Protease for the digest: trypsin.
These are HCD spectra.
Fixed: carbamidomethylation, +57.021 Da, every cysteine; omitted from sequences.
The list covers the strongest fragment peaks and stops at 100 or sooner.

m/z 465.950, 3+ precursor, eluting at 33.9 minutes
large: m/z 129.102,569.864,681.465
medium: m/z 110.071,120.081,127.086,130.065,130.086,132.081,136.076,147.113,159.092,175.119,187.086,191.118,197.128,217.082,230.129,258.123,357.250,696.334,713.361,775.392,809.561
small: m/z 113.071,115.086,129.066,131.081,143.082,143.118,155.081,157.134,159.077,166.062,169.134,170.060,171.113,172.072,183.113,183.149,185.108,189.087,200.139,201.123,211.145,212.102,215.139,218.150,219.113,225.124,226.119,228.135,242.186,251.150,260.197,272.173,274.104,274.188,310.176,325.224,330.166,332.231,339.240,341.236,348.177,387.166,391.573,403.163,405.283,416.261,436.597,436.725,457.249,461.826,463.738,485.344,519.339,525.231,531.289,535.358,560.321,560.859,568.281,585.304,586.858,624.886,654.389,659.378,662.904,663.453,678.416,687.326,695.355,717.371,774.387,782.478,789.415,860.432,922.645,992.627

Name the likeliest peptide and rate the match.
* AWTDIKPVKPIK [0.99]

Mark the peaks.
147.11: y1
260.20: y2
357.25: y3
485.34: y4
681.47: y6
341.24: y6^2+
809.56: y7
405.28: y7^2+
922.65: y8
461.83: y8^2+
519.34: y9^2+
569.86: y10^2+
662.90: y11^2+
258.12: b2
129.10: y1-H2O
130.09: y1-NH3
242.19: y2-H2O
339.24: y3-H2O
560.86: y10-H2O^2+
654.39: y11-NH3^2+
230.13: a2
325.22: internal-KPV
330.17: internal-TDI
403.16: internal-WTD
535.36: internal-PVKPI
159.09: immonium W

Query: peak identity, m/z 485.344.
Peak at m/z 485.344, assigned y4: the last 4 residues (KPIK), charge 1+.

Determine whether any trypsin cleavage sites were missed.
Zero missed sites.